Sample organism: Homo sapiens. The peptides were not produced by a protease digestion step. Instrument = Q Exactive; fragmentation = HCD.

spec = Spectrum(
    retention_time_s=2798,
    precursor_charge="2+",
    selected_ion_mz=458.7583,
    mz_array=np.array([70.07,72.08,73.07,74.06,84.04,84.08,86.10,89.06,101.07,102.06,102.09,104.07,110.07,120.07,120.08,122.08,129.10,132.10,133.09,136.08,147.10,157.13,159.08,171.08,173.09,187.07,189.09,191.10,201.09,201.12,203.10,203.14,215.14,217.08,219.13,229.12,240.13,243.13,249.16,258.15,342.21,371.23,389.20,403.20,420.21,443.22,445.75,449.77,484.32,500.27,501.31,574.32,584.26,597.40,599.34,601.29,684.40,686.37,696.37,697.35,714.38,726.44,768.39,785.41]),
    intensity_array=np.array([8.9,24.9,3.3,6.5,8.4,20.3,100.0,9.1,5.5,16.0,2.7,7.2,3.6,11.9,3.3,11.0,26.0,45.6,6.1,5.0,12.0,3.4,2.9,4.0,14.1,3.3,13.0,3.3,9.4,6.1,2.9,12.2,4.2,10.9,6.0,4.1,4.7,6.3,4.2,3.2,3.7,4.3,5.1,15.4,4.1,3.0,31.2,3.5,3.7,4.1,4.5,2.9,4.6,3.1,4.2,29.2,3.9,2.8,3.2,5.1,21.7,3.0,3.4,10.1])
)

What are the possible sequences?
KETGANLAI
Match confidence: 99%

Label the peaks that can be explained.
74.06 immonium T
84.04 immonium E-H2O
84.08 immonium K-NH3
86.10 immonium L/I
102.06 immonium E
132.10 y1
203.14 y2
240.13 b2-H2O
258.15 b2
501.31 y5
584.26 b6-NH3
601.29 b6
696.37 b7-H2O
697.35 b7-NH3
714.38 b7
768.39 b8-NH3
785.41 b8